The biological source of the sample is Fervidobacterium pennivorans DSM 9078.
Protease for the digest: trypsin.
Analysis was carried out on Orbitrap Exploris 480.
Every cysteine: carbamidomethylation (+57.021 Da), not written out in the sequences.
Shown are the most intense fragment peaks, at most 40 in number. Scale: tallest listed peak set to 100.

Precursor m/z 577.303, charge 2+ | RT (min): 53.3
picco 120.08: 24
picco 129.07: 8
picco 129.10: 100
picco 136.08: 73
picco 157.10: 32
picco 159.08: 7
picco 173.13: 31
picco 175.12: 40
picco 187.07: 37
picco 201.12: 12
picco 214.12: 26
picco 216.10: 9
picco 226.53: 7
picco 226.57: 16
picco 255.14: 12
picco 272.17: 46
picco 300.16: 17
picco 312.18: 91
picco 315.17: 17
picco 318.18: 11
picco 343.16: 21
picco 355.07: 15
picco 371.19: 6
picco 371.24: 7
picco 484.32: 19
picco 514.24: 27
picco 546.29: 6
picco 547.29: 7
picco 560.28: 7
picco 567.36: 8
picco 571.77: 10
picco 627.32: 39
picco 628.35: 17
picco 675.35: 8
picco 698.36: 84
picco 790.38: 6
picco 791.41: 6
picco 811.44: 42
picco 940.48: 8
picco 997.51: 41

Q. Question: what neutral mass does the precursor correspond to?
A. It is 1152.591 Da, since (m/z − 1.00728) × 2 gives that value.

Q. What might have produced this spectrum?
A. GVGEIAISDHR
How sure: 0.99

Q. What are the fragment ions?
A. 129.10 a2 | 157.10 b2 | 159.08 int GE-CO | 173.13 int IS-CO | 175.12 y1 | 187.07 int GE | 201.12 int IS | 214.12 b3 | 300.16 int GEI | 312.18 y2 | 315.17 a4 | 343.16 b4 | 371.19 int GEIA | 514.24 y4 | 627.32 y5 | 698.36 y6 | 811.44 y7 | 940.48 y8 | 997.51 y9

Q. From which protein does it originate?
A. Isoaspartyl dipeptidase (Ferpe_1634, H9UDV0), residues 152 to 162.

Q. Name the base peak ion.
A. It is a2 at m/z 129.10: the first 2 residues (GV), charge 1+, minus CO.

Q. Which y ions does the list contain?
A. y1, y2, y4, y5, y6, y7, y8 and y9.